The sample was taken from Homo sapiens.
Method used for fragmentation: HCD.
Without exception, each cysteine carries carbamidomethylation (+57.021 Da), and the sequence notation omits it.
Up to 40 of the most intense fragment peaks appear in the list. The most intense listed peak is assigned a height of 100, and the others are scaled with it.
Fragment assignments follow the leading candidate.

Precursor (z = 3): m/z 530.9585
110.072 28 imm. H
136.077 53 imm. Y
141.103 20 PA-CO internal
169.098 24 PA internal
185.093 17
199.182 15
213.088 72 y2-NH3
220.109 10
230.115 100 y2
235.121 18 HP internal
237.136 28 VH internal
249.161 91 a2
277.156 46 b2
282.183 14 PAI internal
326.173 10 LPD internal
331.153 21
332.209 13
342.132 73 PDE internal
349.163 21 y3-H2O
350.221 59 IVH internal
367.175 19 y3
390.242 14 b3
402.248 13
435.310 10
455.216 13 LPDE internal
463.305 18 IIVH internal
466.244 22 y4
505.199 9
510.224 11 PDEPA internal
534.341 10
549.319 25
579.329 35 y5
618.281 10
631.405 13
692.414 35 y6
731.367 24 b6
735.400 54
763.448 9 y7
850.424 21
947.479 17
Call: YILPDEPAIIVHPN
Est. probability: 99%
Runners-up: n/a
Modifications: none | Chemical formula: C75H115N17O21 | Monoisotopic mass: 1589.8453 Da | Mass error: +5.2 ppm | Matched intensity: 77% | Bond coverage: 9 of 13 | Protein match: Cell division cycle and apoptosis regulator protein 1 (CCAR1, Q8IX12) | Residues: 721-734 | Measured neutral mass: 1589.854 Da | Residues whose order the peaks leave open: Y1-I2, P4-E6, P13-N14